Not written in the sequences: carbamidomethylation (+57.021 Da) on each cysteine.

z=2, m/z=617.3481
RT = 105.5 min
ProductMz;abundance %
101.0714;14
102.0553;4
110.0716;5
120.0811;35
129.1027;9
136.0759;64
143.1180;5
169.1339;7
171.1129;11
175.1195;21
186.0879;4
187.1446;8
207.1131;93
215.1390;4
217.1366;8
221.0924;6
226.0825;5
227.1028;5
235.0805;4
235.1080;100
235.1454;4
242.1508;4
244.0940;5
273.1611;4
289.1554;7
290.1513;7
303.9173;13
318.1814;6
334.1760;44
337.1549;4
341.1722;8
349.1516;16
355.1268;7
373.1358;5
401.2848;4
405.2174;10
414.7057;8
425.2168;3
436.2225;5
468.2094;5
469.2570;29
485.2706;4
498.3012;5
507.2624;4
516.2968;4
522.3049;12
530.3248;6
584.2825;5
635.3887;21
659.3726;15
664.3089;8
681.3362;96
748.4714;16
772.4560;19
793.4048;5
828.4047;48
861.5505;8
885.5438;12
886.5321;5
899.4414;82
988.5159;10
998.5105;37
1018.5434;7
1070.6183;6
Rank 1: YGQLLEELLR
Estimated probability: 99%
Alternatives: nothing close
Mods: none; Monoisotopic mass: 1232.6765 Da; Precursor mass error: +4.2 ppm; Share of listed intensity explained: 19%; Bonds covered: 8 of 9; Protein match: Rho guanine nucleotide exchange factor 40 (Arhgef40, Q3UPH7); Location: 1212-1221; Protein's organism: Mus musculus; Neutral mass: 1232.682 Da; Residues the ladder does not order: none
Labelled peaks:
101.0714  Q immonium
102.0553  E immonium
136.0759  Y immonium
175.1195  y1
221.0924  b2
349.1516  b3
401.2848  y3
498.3012  y8-H2O^2+
530.3248  y4
659.3726  y5
772.4560  y6
885.5438  y7
1070.6183  y9
Likely also present: AYVAFPDFFR, charge 2, m/z 616.81; its peaks: b2 235.1080, b3 334.1760, y3 469.2570, y4 584.2825, y5 681.3362, y6 828.4047, y7 899.4414, y8 998.5105

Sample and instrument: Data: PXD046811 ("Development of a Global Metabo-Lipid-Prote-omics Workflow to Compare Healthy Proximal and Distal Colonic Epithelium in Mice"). Sampled organism(s): Mus musculus. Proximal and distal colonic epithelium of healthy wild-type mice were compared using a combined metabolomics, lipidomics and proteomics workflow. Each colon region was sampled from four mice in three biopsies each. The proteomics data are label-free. Recorded for this sample: genotype: wild type; health: healthy. Digested with trypsin. Acquisition: HCD on Q Exactive HF-X.